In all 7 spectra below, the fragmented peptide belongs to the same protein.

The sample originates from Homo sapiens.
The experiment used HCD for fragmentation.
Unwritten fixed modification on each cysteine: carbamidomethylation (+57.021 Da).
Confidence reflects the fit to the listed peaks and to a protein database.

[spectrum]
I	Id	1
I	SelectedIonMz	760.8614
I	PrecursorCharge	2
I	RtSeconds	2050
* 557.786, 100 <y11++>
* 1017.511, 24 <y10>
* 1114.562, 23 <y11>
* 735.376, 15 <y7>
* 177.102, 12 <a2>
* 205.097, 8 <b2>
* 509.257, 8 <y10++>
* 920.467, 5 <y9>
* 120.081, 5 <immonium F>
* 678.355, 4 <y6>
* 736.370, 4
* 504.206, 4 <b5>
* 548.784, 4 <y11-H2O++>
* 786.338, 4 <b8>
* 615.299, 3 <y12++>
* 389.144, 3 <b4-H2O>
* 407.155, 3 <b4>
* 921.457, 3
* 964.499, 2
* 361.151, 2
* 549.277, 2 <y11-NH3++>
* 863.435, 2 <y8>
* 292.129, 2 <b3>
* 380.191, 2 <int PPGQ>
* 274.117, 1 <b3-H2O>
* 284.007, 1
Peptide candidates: {"GFSDPPGQGPTGTFR": "99%"}

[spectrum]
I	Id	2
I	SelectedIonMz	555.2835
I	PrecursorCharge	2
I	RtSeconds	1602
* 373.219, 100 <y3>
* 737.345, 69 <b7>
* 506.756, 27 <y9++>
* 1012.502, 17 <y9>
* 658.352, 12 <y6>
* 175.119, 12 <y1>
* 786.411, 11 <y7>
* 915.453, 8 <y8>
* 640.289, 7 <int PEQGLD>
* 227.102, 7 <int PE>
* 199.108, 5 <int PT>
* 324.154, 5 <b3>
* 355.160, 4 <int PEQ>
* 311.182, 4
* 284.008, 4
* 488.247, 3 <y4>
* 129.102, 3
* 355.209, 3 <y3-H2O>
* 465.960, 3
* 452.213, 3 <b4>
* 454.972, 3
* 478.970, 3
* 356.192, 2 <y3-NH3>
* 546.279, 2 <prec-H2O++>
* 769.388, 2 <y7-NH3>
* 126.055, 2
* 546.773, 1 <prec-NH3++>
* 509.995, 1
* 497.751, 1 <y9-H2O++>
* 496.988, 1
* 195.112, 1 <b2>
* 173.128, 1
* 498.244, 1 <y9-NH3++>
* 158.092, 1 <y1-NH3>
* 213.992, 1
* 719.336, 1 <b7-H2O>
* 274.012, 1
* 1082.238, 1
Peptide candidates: {"PPEQGLDPTR": "99%"}

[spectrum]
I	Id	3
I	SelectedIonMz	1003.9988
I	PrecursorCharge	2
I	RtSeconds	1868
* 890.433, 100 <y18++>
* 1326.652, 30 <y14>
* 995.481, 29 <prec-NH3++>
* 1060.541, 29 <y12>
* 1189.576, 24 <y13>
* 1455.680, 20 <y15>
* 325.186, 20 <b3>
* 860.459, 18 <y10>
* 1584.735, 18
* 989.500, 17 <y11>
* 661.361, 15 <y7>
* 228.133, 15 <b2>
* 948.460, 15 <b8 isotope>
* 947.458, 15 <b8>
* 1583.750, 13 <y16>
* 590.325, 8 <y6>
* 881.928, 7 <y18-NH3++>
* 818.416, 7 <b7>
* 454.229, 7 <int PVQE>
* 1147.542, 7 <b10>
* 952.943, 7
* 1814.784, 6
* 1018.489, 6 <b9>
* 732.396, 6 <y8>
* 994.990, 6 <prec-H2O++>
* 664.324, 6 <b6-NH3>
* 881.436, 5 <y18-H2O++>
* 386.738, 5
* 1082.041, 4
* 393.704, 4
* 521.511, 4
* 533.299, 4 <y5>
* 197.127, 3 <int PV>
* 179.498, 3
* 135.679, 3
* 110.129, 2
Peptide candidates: {"LNPVQEHEAEGAAAGGTSIR": "99%"}

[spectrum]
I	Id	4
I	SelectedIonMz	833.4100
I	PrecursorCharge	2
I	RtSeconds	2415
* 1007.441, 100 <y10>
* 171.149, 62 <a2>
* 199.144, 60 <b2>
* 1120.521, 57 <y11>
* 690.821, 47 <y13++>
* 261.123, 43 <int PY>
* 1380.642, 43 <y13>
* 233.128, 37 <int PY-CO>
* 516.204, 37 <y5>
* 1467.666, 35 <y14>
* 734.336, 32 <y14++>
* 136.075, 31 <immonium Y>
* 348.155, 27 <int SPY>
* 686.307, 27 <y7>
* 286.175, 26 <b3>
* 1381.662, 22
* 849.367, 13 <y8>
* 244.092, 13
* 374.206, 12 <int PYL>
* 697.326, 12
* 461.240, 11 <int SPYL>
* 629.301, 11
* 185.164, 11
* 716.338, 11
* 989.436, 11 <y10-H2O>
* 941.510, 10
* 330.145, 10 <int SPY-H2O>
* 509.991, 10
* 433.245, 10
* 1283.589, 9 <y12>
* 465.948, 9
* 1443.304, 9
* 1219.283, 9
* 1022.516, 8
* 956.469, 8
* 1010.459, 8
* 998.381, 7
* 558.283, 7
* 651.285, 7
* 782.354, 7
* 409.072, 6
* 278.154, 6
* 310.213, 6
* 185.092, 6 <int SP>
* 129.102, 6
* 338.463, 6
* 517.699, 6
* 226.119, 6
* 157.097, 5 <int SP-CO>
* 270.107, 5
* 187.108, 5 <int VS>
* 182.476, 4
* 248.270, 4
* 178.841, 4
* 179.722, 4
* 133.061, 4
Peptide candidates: {"VVSPYLGTYGLHSSEG": "99%"}

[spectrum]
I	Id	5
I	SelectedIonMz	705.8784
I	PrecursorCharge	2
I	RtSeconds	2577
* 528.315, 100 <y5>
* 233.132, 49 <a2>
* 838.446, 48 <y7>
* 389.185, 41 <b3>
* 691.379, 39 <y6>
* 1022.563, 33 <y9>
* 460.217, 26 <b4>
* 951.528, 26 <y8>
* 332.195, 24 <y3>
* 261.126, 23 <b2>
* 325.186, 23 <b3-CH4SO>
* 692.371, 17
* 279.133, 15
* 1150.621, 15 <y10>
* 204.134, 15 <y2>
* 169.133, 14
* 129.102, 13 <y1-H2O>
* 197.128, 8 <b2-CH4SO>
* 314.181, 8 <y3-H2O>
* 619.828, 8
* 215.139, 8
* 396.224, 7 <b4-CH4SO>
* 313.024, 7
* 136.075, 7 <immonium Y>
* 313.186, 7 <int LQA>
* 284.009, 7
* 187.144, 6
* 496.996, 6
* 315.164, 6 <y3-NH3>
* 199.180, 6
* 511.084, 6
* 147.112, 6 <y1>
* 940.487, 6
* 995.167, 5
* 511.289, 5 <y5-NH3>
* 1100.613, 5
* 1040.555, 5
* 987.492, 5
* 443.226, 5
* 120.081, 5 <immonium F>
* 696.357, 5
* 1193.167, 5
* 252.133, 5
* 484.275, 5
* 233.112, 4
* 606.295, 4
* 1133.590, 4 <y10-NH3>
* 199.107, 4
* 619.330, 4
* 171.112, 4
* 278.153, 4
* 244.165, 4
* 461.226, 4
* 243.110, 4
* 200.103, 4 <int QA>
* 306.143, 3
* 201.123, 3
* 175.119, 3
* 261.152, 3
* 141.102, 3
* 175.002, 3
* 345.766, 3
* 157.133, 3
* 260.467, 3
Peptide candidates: {"M(ox)LQAIFYPVQGK": "99%"}

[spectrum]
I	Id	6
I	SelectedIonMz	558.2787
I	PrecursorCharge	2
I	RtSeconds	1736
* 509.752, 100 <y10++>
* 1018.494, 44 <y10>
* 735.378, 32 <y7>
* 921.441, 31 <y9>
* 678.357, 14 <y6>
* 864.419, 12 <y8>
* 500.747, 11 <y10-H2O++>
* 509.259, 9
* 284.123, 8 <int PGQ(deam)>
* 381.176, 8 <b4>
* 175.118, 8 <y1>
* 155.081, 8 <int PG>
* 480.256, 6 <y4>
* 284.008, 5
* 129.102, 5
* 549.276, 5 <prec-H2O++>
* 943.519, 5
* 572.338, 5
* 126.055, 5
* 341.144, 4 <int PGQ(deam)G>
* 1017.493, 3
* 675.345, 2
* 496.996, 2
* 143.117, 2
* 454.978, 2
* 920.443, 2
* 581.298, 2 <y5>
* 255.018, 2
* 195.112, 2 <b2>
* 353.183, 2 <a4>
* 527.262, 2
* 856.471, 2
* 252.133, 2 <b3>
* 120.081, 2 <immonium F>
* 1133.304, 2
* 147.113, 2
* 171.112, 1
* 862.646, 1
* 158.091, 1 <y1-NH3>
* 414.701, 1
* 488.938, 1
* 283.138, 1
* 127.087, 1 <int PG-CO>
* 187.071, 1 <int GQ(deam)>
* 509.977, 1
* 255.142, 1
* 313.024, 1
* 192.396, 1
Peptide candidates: {"PPGQ(deam)GPTGTFR": "99%"}

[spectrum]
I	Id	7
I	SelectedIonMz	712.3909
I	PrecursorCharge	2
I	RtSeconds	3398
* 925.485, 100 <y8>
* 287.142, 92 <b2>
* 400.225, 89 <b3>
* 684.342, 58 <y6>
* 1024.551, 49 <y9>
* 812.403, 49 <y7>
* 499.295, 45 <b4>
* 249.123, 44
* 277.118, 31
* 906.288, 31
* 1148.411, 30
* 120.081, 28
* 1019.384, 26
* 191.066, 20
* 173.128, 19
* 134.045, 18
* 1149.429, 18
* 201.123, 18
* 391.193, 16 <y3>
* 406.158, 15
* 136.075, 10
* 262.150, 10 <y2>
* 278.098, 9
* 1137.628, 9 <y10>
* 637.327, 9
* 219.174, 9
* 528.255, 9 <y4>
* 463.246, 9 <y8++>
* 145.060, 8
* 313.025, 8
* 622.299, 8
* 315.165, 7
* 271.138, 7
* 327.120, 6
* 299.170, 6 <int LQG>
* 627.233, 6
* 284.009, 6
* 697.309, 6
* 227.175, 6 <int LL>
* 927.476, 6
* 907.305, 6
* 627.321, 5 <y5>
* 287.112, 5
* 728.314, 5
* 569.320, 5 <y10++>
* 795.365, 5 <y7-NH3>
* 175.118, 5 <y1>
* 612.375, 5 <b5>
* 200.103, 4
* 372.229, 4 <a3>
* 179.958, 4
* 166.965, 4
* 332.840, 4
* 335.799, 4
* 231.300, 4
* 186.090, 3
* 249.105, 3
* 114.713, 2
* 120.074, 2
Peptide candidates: {"(ac)-MLLVLQGVHESR": "99%"}

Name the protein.
Proline-rich protein 5 (PRR5, P85299).

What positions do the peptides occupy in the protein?
MLQAIFYPVQGK (129-140), MLLVLQGVHESR (180-191), VVSPYLGTYGLHSSEG (207-222), LNPVQEHEAEGAAAGGTSIR (260-279), GFSDPPGQGPTGTFR (294-308), PPGQGPTGTFR (298-308), PPEQGLDPTR (328-337).

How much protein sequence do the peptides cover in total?
The covered part amounts to 85 of 388 residues (22%).